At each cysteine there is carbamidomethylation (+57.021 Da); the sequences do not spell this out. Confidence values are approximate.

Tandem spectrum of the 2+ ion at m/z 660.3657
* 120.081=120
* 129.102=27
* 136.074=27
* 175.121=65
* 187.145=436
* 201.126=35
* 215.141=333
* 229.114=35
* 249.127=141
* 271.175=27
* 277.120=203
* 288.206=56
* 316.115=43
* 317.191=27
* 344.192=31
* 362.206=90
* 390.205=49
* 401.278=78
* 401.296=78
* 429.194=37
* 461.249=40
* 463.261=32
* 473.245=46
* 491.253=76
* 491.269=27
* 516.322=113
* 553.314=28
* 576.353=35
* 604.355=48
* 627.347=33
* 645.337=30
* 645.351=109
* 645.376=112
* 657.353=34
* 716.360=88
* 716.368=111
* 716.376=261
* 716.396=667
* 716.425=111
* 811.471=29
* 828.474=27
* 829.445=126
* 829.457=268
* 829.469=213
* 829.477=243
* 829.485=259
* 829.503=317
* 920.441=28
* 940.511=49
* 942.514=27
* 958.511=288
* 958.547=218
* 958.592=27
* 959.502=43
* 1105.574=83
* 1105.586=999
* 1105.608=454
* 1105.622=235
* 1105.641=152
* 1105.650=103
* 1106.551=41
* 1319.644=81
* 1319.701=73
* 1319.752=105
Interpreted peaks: 175.121 -> y1+ +R | 288.206 -> y2+ +I | 516.322 -> y4+ +DL | 645.351 -> y5+ +E | 716.396 -> y6+ +A | 829.477 -> y7+ +I | 958.511 -> y8+ +E | 1105.586 -> y9+ +F | 215.141 -> b2+ +TI | 362.206 -> b3+ +F | 491.253 -> b4+ +E | 271.175 -> y2-NH3+ | 627.347 -> y5-H2O+ | 811.471 -> y7-H2O+ | 940.511 -> y8-H2O+ | 344.192 -> b3-H2O+ | 473.245 -> b4-H2O+ | 657.353 -> b6-H2O+ | 187.145 -> a2+ | 277.120 -> internal FE | 316.115 -> internal AED | 390.205 -> internal IFE | 120.081 -> Imm-F
Peptide call: TIFEIAEDLIR
Confidence: almost certain
Could also be: none found
Modified residues: none; Elemental formula: C60H98N14O19; Theoretical neutral mass: 1318.7133 Da; Intensity explained: 49%; Cleavages seen: 8 of 10; From protein: Dihydrolipoamide acetyltransferase component of pyruvate dehydrogenase complex (A0A0K0EJZ9); Taxon: Strongyloides stercoralis; Stretches of unproven order: T1-I2, D8-L9

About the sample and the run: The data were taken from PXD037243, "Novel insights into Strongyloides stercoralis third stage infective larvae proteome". The sample analysed here came from Strongyloides stercoralis. Recorded for this sample: material: infective third-stage larvae (iL3); time: 3 days agar plate culture; extract: RapiGest SF in TEAB lysate, tryptic digest. Digest: trypsin. Source instrument: TripleTOF 5600.